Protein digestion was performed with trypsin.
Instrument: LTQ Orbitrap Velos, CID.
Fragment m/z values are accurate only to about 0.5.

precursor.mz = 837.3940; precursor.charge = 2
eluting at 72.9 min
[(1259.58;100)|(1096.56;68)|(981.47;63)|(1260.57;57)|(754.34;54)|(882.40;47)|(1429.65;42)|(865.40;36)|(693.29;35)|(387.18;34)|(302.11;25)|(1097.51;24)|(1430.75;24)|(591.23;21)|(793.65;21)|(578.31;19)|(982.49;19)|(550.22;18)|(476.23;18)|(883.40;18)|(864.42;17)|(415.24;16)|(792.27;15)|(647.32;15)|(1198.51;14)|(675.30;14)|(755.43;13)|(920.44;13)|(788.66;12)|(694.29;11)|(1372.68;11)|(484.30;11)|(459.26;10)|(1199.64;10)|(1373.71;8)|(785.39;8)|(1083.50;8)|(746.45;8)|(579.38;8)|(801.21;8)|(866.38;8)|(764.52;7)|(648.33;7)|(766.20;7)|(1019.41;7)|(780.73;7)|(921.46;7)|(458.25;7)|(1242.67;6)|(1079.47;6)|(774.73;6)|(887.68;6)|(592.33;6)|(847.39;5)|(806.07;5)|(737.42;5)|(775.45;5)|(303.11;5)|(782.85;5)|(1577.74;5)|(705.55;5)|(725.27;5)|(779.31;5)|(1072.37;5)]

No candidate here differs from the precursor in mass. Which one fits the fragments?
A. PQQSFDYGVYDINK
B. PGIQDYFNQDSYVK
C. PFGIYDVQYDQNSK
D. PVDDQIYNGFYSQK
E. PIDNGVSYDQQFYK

Candidate C. Series b and y, matched ions: 3 for A, 1 for B, 18 for C, 1 for D and 2 for E.

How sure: 0.99
Ion assignments:
ion	m/z
y10	1259.58
y9	1096.56
y8	981.47
y10 isotope	1260.57
y6	754.34
y7	882.40
y12	1429.65
y7-NH3	865.40
b6	693.29
a4	387.18
b3	302.11
y9 isotope	1097.51
y12 isotope	1430.75
y5	591.23
b5	578.31
y8 isotope	982.49
a5	550.22
y4	476.23
y7 isotope	883.40
y7-H2O	864.42
b4	415.24
b7	792.27
b10	1198.51
b6-H2O	675.30
y6 isotope	755.43
b8	920.44
b6 isotope	694.29
y11	1372.68
y4-NH3	459.26
b10 isotope	1199.64
y11 isotope	1373.71
b9	1083.50
b5 isotope	579.38
y7-NH3 isotope	866.38
b8 isotope	921.46
y4-H2O	458.25
y10-NH3	1242.67
y9-NH3	1079.47
y5 isotope	592.33
y6-NH3	737.42